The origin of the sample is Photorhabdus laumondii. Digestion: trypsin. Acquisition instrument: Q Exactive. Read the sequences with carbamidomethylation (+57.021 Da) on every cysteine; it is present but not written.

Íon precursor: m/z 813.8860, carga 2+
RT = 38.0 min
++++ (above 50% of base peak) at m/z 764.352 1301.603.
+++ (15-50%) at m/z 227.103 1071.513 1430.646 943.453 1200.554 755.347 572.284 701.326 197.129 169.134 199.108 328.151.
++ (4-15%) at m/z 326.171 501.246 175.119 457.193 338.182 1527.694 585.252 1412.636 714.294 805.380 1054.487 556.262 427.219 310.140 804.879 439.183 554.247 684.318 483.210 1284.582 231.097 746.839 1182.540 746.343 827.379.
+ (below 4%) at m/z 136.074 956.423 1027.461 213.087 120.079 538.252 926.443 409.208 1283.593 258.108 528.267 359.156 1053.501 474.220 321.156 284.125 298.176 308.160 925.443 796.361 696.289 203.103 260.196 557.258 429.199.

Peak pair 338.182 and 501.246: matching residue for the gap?
The step is 163.064; tyrosine (Y) has residue mass 163.063 and matches it.

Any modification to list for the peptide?
None.

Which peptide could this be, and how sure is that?
VPETEQELEAYYR, probability 99%

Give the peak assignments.
y12++ (764.352), y10+ (1301.603), PE internal (227.103), y8+ (1071.513), y11+ (1430.646), y7+ (943.453), y9+ (1200.554), y12-H2O++ (755.347), y4+ (572.284), y5+ (701.326), b2+ (197.129), a2+ (169.134), PE-CO internal (199.108), PET internal (328.151), b3+ (326.171), y3+ (501.246), y1+ (175.119), PETE internal (457.193), y2+ (338.182), y12+ (1527.694), PETEQ internal (585.252), y11-H2O+ (1412.636), PETEQE internal (714.294), p-NH3++ (805.380), y8-NH3+ (1054.487), b5+ (556.262), b4+ (427.219), PET-H2O internal (310.140), p-H2O++ (804.879), b6+ (684.318), y10-NH3+ (1284.582), ET internal (231.097), y9-H2O+ (1182.540), imm Y (136.074), ET-H2O internal (213.087), b5-H2O+ (538.252), b8+ (926.443), b4-H2O+ (409.208), y10-H2O+ (1283.593), EQ internal (258.108), a5+ (528.267), TEQ internal (359.156), y8-H2O+ (1053.501), y2-NH3+ (321.156), a3+ (298.176), b3-H2O+ (308.160), y7-H2O+ (925.443), ET-CO internal (203.103), b5+ iso1 (557.258)